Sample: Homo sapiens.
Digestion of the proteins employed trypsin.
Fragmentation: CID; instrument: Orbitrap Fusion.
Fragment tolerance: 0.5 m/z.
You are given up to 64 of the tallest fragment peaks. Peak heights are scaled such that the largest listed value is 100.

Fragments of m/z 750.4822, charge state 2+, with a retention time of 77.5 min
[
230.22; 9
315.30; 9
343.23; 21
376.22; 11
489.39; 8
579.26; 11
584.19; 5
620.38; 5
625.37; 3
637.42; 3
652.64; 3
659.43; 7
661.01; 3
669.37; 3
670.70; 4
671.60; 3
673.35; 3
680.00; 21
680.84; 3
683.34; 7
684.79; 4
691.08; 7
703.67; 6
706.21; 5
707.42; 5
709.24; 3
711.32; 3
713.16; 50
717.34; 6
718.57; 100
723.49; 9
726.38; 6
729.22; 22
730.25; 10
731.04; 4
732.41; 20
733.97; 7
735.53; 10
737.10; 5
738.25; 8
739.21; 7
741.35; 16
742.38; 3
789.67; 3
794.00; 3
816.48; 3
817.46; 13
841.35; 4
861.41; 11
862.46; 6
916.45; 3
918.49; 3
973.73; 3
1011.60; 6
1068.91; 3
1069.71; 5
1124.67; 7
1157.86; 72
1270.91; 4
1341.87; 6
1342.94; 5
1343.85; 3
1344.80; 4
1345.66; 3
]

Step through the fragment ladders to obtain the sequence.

The precursor m/z of 750.4822 at charge 2+ translates to a neutral mass of 1498.950 Da.

y fragments, read from the C-terminus, starting with one water and one proton (19.018):
y1 376.22: +357.20 = K(+229.16)
y2 489.39: +113.17 = L/I
y ion 659.43: +170.04 = a gap, perhaps A + V, or G + L/I
y ion 817.46: +158.03 = a gap, perhaps A + S, or G + T
y ion 973.73: +156.27 = a gap, perhaps R, or G + V
y ion 1157.86: +184.13 = a gap, perhaps A + L/I, or P + S
The gap from the last y ion to the whole peptide (MH+) is 342.10, which corresponds to L/I with the terminal +229.16

b series | from N-terminus | start H+ (1.007):
b1 343.23: +342.22 = L/I with the terminal +229.16
b ion 584.19: +240.96 = a gap, perhaps L/I + Q
b ion 683.34: +99.15 = V
b ion 841.35: +158.01 = a gap, perhaps A + S, or G + T
b ion 1011.60: +170.25 = a gap, perhaps A + V, or G + L/I
b ion 1124.67: +113.07 = L/I
Step from the last b ion to MH+ less water: 357.28 = K(+229.16)

Across the two ladders, b 584.19 to the complement of y 973.73: 56.96 = G

So far the sequence reads (+229.16)-L(184.13 Da)GV(158.01 Da)(170.25 Da)LK(+229.16), with masses in place of the unread parts. L = Leu or Ile.

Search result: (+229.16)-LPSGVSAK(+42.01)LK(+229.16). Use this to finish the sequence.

184.13 = PS (calculated 184.085)
158.01 = SA (calculated 158.069)
170.25 = K(+42.01) (calculated 170.106)
Calculated mass 1498.949 Da; observed 1498.950 Da.

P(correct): 0.99
Matched peaks:
315.30,a1
343.23,b1
376.22,y1
489.39,y2
579.26,y9(2+)
584.19,b4
659.43,y3
683.34,b5
741.35,precursor-18(2+)
817.46,y5
841.35,b7
973.73,y7
1011.60,b8
1124.67,b9
1157.86,y9